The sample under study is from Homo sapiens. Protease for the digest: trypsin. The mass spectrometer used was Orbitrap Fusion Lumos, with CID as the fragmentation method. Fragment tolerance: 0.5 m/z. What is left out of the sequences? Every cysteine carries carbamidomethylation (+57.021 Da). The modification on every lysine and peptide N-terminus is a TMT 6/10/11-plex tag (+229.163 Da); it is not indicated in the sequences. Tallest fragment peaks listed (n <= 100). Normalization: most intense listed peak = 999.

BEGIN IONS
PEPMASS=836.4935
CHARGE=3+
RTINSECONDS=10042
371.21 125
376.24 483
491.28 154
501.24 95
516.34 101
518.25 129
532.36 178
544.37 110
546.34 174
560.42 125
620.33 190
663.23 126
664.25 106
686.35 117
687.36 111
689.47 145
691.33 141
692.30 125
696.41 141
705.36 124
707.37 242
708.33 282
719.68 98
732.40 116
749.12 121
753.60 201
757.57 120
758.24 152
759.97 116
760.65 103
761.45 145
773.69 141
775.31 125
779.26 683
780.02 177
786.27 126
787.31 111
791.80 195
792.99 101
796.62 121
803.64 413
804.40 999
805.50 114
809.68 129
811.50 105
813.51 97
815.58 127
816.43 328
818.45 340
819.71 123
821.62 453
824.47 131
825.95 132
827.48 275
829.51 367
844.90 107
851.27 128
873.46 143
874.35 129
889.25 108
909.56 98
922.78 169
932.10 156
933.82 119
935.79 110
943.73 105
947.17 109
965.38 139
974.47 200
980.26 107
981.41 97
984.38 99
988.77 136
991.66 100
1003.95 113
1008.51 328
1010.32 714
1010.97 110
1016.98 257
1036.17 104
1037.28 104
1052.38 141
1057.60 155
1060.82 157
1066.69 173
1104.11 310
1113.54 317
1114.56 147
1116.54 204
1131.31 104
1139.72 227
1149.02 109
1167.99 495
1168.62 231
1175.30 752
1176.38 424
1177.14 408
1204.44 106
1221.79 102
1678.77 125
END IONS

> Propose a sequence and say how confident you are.
ASLYIRPTFIGTEPSLGVK
Confidence: 99%

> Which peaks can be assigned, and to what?
y1+ 376.24 | y3+ 532.36 | y5+ 732.40 | y6+ 829.51 | y9+ 1116.54 | y15++ 922.78 | y16++ 1003.95 | y17++ 1060.82 | y18++ 1104.11 | b3+ 501.24 | b10++ 696.41 | b13+ 1678.77 | b15++ 932.10 | b16++ 988.77 | b17++ 1016.98 | b18++ 1066.69 | y6-H2O+ 811.50 | b8-H2O+ 1113.54 | b8-H2O+ iso1 1114.56